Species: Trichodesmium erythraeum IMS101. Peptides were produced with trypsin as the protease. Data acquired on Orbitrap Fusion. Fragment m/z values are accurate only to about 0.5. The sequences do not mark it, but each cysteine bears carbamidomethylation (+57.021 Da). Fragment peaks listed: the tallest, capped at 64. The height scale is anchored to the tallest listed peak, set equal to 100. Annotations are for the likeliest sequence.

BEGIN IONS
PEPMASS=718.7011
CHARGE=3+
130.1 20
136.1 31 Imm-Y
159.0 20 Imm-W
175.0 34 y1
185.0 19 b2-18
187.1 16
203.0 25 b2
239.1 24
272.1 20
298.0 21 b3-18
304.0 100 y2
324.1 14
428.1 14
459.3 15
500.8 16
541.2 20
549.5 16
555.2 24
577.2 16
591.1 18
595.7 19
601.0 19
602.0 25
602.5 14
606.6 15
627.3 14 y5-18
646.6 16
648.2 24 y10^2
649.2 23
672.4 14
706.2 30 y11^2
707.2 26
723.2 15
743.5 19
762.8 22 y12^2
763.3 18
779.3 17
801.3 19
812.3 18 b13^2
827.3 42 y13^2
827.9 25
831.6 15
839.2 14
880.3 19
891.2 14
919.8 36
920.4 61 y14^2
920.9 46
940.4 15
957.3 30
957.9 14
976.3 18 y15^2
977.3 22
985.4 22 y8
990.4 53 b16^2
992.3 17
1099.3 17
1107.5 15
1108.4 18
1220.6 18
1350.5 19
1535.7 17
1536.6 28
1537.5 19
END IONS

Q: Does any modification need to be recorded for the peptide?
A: No modifications to list.

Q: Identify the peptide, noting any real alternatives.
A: TTIWELDFYSRPILDER, probability 99%